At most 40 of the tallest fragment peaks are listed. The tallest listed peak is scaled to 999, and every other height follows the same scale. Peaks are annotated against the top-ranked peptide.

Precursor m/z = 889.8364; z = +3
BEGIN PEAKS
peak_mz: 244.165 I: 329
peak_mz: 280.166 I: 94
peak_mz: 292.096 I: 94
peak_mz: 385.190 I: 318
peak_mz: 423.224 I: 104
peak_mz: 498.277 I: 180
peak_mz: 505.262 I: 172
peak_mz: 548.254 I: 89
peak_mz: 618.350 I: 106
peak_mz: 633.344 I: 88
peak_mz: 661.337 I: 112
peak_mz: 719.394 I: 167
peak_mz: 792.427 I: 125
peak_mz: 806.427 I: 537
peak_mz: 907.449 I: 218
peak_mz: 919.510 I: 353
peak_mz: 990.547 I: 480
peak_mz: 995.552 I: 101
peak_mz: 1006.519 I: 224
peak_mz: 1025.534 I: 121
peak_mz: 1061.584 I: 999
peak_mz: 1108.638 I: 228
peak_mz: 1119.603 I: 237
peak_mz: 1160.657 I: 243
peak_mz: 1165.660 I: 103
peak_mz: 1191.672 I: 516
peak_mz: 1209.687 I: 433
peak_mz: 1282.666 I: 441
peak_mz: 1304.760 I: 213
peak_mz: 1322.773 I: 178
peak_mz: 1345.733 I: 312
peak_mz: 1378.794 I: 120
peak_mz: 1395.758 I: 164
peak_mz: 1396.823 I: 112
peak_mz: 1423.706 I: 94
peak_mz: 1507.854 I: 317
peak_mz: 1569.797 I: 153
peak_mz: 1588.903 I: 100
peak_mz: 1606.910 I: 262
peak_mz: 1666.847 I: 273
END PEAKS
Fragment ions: [(498.277, "b10²⁺"), (505.262, "y5"), (618.350, "y6"), (719.394, "y7"), (806.427, "y8"), (919.510, "y9"), (990.547, "y10"), (995.552, "b10"), (1061.584, "y11"), (1108.638, "b11"), (1160.657, "y12"), (1191.672, "b12-H2O"), (1209.687, "b12"), (1304.760, "b13-H2O"), (1322.773, "b13"), (1345.733, "y14"), (1507.854, "b15"), (1588.903, "b16-H2O"), (1606.910, "b16")]
First choice: KPVVNLGGETLTIGQVAAISTIGN[+0.9840]SVK - strong, 85%
Mods: deamidation on N24; Chemical formula: C117H203N31O39; Calculated monoisotopic mass: 2666.4854 Da; Intensity explained: 62%; Bonds covered: 12 of 26

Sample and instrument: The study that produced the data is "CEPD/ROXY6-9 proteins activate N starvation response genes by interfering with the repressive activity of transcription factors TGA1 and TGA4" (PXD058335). This sample is of Arabidopsis thaliana origin. The sample: strain: Col-0; material: root; treatment: biotin 150 µM, 1 h; extract: streptavidin pull-down of biotinylated proteins. Protease: trypsin. Recorded on Q Exactive HF. Multiply charged fragments may be listed at their singly charged m/z, since the data were charge-deconvoluted.